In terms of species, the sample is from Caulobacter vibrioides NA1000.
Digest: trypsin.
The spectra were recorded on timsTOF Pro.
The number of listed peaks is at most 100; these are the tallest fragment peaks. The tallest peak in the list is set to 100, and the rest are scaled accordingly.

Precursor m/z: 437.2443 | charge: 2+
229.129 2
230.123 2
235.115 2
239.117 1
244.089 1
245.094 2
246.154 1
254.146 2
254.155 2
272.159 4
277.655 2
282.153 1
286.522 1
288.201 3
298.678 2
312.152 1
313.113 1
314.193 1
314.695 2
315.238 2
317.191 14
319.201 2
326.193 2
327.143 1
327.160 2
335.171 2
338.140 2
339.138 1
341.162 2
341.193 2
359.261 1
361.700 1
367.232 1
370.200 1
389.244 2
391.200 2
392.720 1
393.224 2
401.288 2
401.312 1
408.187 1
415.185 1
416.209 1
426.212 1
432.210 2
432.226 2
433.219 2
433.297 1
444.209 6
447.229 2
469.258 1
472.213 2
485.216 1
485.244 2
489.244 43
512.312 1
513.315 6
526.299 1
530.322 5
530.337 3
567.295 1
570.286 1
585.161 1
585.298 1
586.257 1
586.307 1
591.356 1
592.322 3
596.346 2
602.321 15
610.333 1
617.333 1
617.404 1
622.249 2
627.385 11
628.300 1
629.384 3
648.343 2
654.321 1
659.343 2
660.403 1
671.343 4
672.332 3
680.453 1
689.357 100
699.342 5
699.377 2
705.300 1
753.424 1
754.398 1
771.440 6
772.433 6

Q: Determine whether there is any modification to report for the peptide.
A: No.

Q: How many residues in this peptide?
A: 9 residues.

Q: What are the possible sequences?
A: AISLGDAAR
Confidence: 99%

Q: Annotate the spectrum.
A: 246.154 [y2] | 317.191 [y3] | 432.226 [y4] | 489.244 [y5] | 602.321 [y6] | 689.357 [y7] | 272.159 [b3] | 699.377 [b8] | 229.129 [y2-17] | 415.185 [y4-17] | 472.213 [y5-17] | 585.298 [y6-17] | 671.343 [y7-18] | 672.332 [y7-17] | 392.720 [y8-18^2] | 254.146 [b3-18] | 367.232 [b4-18]

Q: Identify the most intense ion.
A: What appears at m/z 689.357 is y7, namely the last 7 residues (SLGDAAR), charge 1+.

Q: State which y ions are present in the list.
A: y2, y3, y4, y5, y6 and y7.